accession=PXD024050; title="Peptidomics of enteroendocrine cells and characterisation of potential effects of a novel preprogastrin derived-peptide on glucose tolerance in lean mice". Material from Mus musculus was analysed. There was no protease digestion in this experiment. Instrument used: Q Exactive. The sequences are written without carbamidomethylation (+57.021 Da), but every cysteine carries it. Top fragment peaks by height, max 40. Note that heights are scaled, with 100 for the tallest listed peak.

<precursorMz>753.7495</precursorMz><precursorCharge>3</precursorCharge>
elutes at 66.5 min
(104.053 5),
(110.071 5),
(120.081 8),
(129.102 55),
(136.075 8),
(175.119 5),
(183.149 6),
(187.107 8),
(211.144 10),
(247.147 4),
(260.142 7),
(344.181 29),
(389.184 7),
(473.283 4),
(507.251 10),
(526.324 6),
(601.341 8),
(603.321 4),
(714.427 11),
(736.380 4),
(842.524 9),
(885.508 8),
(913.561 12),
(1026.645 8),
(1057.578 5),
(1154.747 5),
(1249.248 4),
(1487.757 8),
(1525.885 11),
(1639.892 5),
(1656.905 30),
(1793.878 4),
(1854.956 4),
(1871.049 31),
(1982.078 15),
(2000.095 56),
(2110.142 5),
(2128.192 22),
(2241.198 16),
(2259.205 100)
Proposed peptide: MKETIMNQEKLAKLQAQVR
Assignment confidence: 99%
Other possibilities: none close
Modifications: none
Monoisotopic mass: 2258.2239 Da
Precursor error: +1.2 ppm
Bond coverage: 14 of 18
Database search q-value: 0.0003
Protein: Transcription factor BTF3 (Btf3, Q64152)
Protein positions: 43-61
Identified fragments:
(104.053 5) = imm. M,
(110.071 5) = ?,
(120.081 8) = ?,
(129.102 55) = ?,
(136.075 8) = ?,
(175.119 5) = y1,
(183.149 6) = ?,
(187.107 8) = ?,
(211.144 10) = ?,
(247.147 4) = ?,
(260.142 7) = b2,
(344.181 29) = internal-ETI,
(389.184 7) = b3,
(473.283 4) = y4,
(507.251 10) = ?,
(526.324 6) = ?,
(601.341 8) = y5,
(603.321 4) = b5,
(714.427 11) = y6,
(736.380 4) = ?,
(842.524 9) = y7,
(885.508 8) = y15++,
(913.561 12) = y8,
(1026.645 8) = y9,
(1057.578 5) = ?,
(1154.747 5) = y10,
(1249.248 4) = ?,
(1487.757 8) = ?,
(1525.885 11) = y13,
(1639.892 5) = y14-NH3,
(1656.905 30) = y14,
(1793.878 4) = ?,
(1854.956 4) = ?,
(1871.049 31) = y16,
(1982.078 15) = y17-H2O,
(2000.095 56) = y17,
(2110.142 5) = ?,
(2128.192 22) = y18,
(2241.198 16) = ?,
(2259.205 100) = ?